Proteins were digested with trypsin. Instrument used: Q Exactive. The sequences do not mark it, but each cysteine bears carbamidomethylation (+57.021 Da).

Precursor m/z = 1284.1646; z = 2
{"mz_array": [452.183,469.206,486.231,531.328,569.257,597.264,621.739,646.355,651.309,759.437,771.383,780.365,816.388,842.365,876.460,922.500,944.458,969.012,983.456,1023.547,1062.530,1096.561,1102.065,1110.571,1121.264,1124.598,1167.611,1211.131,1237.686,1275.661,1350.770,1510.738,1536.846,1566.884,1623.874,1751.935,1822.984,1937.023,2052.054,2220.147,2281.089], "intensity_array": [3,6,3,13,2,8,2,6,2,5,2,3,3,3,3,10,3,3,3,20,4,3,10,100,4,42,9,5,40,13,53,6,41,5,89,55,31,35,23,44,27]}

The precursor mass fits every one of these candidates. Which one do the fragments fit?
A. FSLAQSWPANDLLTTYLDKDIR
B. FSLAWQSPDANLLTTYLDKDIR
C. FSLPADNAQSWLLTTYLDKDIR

It is C, FSLPADNAQSWLLTTYLDKDIR. Totals of matched b and y ions: 10 for A, 10 for B and 20 for C.

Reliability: 0.99
Annotated peaks: 469.21 is internal-PADNA, 531.33 is y4, 597.26 is internal-PADNAQ, 646.36 is y5, 759.44 is y6, 816.39 is b8, 876.46 is y14 2+, 922.50 is y7, 944.46 is b9, 969.01 is y16 2+, 1023.55 is y8, 1102.07 is y19-NH3 2+, 1110.57 is y19 2+, 1124.60 is y9, 1237.69 is y10, 1275.66 is parent-NH3 2+, 1350.77 is y11, 1536.85 is y12, 1623.87 is y13, 1751.94 is y14, 1822.98 is y15, 1937.02 is y16, 2052.05 is y17, 2220.15 is y19